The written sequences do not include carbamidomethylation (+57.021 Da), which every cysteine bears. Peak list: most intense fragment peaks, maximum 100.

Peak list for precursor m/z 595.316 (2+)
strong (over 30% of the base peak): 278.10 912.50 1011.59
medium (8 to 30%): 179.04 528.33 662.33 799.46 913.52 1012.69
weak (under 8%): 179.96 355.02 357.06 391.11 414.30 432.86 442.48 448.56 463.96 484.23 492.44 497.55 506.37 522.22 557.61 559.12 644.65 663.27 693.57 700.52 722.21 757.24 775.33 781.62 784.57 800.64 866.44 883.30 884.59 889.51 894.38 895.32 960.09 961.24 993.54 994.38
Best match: KTANIGDVIVC
ID confidence: 0.99
Formula: C50H88N14O17S | Theoretical neutral mass: 1188.6173 Da | Matched intensity: 86% | Cleavages seen: 5 of 10 | Protein: Large ribosomal subunit protein uL14 (rplN, P12875) | Species: Bacillus subtilis | Peptide ends: one end was not made by the enzyme | Order not fixed by the main ion series: K1-I5, G6-D7
Annotation: 179.04: y1 | 278.10: y2 | 391.11: y3 | 662.33: y6 | 528.33: b5 | 700.52: b7 | 799.46: b8 | 912.50: b9 | 1011.59: b10 | 506.37: b10++ | 894.38: b9-H2O | 663.27: y6 isotope | 800.64: b8 isotope | 895.32: b9-H2O isotope | 913.52: b9 isotope | 1012.69: b10 isotope

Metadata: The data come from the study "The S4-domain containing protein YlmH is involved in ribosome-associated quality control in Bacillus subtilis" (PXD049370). organism=Bacillus subtilis subsp. subtilis str. 168. Conditions of this sample: strain: 168; material: cells; medium: LB; extract: anti-FLAG affinity pull-down, in-gel tryptic digest. Digestion enzyme: trypsin. Source instrument: Q Exactive Plus. Fragment masses are of low resolution, good to about 0.5 m/z.